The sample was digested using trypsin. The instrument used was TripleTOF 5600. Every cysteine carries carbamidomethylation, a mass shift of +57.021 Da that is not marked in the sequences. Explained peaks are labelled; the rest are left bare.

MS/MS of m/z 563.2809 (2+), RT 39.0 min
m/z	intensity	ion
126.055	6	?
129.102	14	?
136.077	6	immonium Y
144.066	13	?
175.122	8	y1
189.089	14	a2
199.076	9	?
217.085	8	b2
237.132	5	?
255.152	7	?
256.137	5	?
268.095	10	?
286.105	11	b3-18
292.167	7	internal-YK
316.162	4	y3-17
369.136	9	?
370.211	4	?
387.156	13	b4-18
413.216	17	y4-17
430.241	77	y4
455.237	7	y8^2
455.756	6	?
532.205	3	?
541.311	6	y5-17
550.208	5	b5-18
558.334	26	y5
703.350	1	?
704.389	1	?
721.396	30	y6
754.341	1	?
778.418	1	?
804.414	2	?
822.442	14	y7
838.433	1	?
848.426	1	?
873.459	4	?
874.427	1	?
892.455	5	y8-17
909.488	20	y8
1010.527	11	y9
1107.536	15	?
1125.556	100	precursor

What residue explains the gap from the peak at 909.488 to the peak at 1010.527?
Taking the difference yields 101.039, in agreement with threonine (T), residue mass 101.048.

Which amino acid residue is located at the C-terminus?
That is arginine (R).

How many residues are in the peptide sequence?
Number of residues: 10.

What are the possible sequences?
{"DTSTYKPGTR": "confident, 99%"}

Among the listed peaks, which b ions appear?
b2.

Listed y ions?
y1, y4, y5, y6, y7, y8 and y9.